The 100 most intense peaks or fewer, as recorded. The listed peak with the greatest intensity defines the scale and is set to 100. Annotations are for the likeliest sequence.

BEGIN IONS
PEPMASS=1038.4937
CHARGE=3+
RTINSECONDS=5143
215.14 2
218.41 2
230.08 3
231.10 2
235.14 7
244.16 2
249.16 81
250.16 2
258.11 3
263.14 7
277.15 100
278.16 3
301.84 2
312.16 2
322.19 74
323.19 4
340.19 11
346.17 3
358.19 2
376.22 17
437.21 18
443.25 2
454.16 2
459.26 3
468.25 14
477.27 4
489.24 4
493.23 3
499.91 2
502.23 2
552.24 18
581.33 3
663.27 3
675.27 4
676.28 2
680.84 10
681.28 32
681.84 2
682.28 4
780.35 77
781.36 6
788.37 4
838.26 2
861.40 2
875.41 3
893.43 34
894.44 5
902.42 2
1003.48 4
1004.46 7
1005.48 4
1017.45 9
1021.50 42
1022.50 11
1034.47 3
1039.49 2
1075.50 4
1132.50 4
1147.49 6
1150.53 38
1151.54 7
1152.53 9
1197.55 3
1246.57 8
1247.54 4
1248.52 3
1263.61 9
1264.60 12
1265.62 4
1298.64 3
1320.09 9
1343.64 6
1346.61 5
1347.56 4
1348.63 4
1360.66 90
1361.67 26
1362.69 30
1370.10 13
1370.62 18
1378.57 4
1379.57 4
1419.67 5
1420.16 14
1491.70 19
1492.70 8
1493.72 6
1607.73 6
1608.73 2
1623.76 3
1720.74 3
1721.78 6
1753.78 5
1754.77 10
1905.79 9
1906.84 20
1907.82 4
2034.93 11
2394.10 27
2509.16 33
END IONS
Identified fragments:
322.19	y2 +FR
437.21	y3 +D
552.24	y4 +D
681.28	y5 +E
780.35	y6 +V
893.43	y7 +I
1021.50	y8 +Q
1150.53	y9 +E
1263.61	y10 +L
1360.66	y11 +P
680.84	y11++
1491.70	y12 +M
1906.84	y16
2034.93	y17 +K
277.15	b2 +IY
376.22	b3 +V
477.27	b4 +T
1753.78	b16
663.27	y5-H2O
875.41	y7-H2O
1003.48	y8-H2O
1004.46	y8-NH3
502.23	y8-H2O++
1132.50	y9-H2O
1343.64	y11-NH3
459.26	b4-H2O
861.40	b8-H2O
249.16	a2
230.08	ND internal
231.10	TE internal
235.14	YV-CO internal
258.11	EQ internal
263.14	YV internal
340.19	PLE internal
468.25	PLEQ internal
493.23	YVTE internal
581.33	PLEQI internal
250.16	a2 iso1
278.16	b2 iso1
323.19	y2 iso1
682.28	y5 iso1
781.36	y6 iso1
894.44	y7 iso1
1022.50	y8 iso1
1151.54	y9 iso1
1361.67	y11 iso1
1492.70	y12 iso1
Ranked matches:
1) IYVTEN[Deamidated]GTSLKGENDMPLEQIVEDDFR	0.80
2) another sequence or form	0.20
Measured neutral mass: 3112.459 Da

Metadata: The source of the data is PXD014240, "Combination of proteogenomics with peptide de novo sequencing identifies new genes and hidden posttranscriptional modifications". The sample was sourced from Sordaria macrospora. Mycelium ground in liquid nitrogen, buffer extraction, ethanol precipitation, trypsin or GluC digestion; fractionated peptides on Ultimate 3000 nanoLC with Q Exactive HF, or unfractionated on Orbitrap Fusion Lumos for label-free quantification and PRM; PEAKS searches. Recorded for this sample: strain: R19027 (wild type); genotype: wild type; genome: PRJNA391581; material: mycelium; time: 7 days; medium: BMM liquid medium; method: trypsin digestion, pH 8. The proteins had been digested by trypsin.